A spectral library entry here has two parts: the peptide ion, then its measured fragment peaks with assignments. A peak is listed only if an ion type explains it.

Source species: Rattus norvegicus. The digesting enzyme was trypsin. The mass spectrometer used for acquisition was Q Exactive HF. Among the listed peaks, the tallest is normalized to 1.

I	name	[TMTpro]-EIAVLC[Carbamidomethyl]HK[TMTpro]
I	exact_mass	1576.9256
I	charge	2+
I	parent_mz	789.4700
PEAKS
717.4465 (1.000) [b_4] 748.4088 (0.879) [y_3] 618.3777 (0.815) [b_3] 451.3196 (0.812) [y_1] 434.2567 (0.736) [b_1]
588.3785 (0.735) [y_2] 1031.5983 (0.607) [y_6] 1144.6866 (0.485) [y_7] 547.3408 (0.455) [b_2] 861.4929 (0.413) [y_4]
830.5300 (0.348) [b_5] 305.2142 (0.272) [intact tag] 990.5626 (0.187) [b_6] 960.5610 (0.155) [y_5]
Confidence: near certain

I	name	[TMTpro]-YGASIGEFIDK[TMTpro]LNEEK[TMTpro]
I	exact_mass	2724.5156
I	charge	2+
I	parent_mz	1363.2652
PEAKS
2725.5212 (1.000) [parent] 1368.8344 (0.149) [y_6] 1357.6963 (0.096) [b_10] 683.3683 (0.078) [b_4] 1930.0774 (0.071) [y_11]
468.2776 (0.069) [b_1] 823.4475 (0.063) [y_4] 982.5162 (0.061) [b_7] 796.4520 (0.061) [b_5] 451.3197 (0.057) [y_1]
1483.8615 (0.057) [y_7] 596.3361 (0.054) [b_3] 936.5323 (0.050) [y_5] 1129.5819 (0.045) [b_8] 305.2143 (0.044) [intact tag]
1789.9978 (0.041) [b_11] 1744.0132 (0.040) [y_9] 2275.2102 (0.038) [b_15] 1242.6686 (0.036) [b_9] 580.3623 (0.036) [y_2]
1903.0836 (0.034) [b_12] 2146.1670 (0.031) [b_14] 2130.1956 (0.031) [y_13] 709.4048 (0.030) [y_3] 2017.1259 (0.026) [b_13]
525.2990 (0.026) [b_2] 1596.9438 (0.026) [y_8] 853.4736 (0.025) [b_6] 440.2826 (0.024) [a_1] 778.4412 (0.023) [b_5-H2O]
768.4572 (0.021) [a_5] 2043.1639 (0.019) [y_12] 568.3413 (0.016) [a_3] 2258.2527 (0.012) [y_15] 665.3581 (0.012) [b_4-H2O]
954.5222 (0.012) [a_7]
Confidence: near certain

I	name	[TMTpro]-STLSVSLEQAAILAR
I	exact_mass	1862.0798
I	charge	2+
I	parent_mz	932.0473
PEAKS
1863.0857 (1.000) [parent] 1257.7167 (0.081) [y_12] 1071.6161 (0.069) [y_10] 1471.8500 (0.057) [y_14] 1320.7341 (0.047) [b_10]
742.4573 (0.045) [y_7] 175.1188 (0.045) [y_1] 392.2465 (0.040) [b_1] 1370.8013 (0.038) [y_13] 693.4105 (0.036) [b_4]
792.4787 (0.034) [b_5] 606.3784 (0.033) [b_3] 1170.6838 (0.033) [y_11] 305.2144 (0.033) [intact tag] 879.5121 (0.030) [b_6]
1121.6390 (0.028) [b_8] 493.2943 (0.025) [b_2] 871.5006 (0.021) [y_8] 984.5846 (0.018) [y_9] 1391.7725 (0.017) [b_11]
774.4684 (0.013) [b_5-H2O] 578.3819 (0.012) [a_3] 992.5950 (0.011) [b_7] 861.5009 (0.011) [b_6-H2O] 614.3973 (0.011) [y_6]
359.2403 (0.011) [y_3] 1504.8577 (0.010) [b_12] 974.5833 (0.010) [b_7-H2O]
Confidence: near certain

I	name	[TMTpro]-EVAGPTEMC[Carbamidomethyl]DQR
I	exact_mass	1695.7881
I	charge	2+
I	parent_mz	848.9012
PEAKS
1696.7939 (1.000) [parent] 303.1776 (0.511) [y_2] 434.2569 (0.174) [b_1] 1263.5465 (0.154) [y_11] 1093.4402 (0.141) [y_9]
1164.4773 (0.139) [y_10] 604.3625 (0.117) [b_3] 533.3254 (0.106) [b_2] 1394.6255 (0.105) [b_10] 661.3844 (0.074) [b_4]
709.2759 (0.074) [y_5] 1036.4191 (0.064) [y_8] 175.1189 (0.064) [y_1] 988.5270 (0.057) [b_7] 286.1509 (0.037) [y_2-NH3]
305.2143 (0.035) [intact tag] 505.3303 (0.034) [a_2] 406.2620 (0.032) [a_1] 1119.5671 (0.026) [b_8] 859.4833 (0.025) [b_6]
285.1671 (0.021) [y_2-H2O] 838.3174 (0.019) [y_6] 1076.4150 (0.019) [y_9-NH3] 578.2361 (0.015) [y_4] 561.2091 (0.015) [y_4-NH3]
418.2054 (0.014) [y_3] 158.0925 (0.012) [y_1-NH3] 841.4716 (0.011) [b_6-H2O] 1147.4528 (0.011) [y_10-NH3] 960.5300 (0.010) [a_7]
576.3668 (0.010) [a_3] 692.2479 (0.010) [y_5-NH3]
Confidence: near certain

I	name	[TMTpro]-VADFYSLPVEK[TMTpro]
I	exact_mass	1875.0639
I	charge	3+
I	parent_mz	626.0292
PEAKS
776.4846 (1.000) [y_4] 737.4158 (0.799) [b_4] 590.3473 (0.759) [b_3] 969.5004 (0.671) [b_6-H2O] 120.0808 (0.669) [imm(F)]
580.3624 (0.660) [y_2] 451.3201 (0.618) [y_1] 136.0757 (0.566) [imm(Y)] 169.1336 (0.365) [int PV-CO] 987.5122 (0.337) [b_6]
679.4313 (0.303) [y_3] 900.4789 (0.218) [b_5] 404.2830 (0.197) [b_1] 305.2146 (0.194) [intact tag] 197.1285 (0.164) [int PV]
562.3523 (0.105) [a_3] 475.3202 (0.103) [b_2] 709.4213 (0.076) [a_4] 187.0713 (0.063) [int AD] 1082.5835 (0.056) [b_7-H2O]
959.5157 (0.055) [a_6] 376.2881 (0.049) [a_1]
Confidence: near certain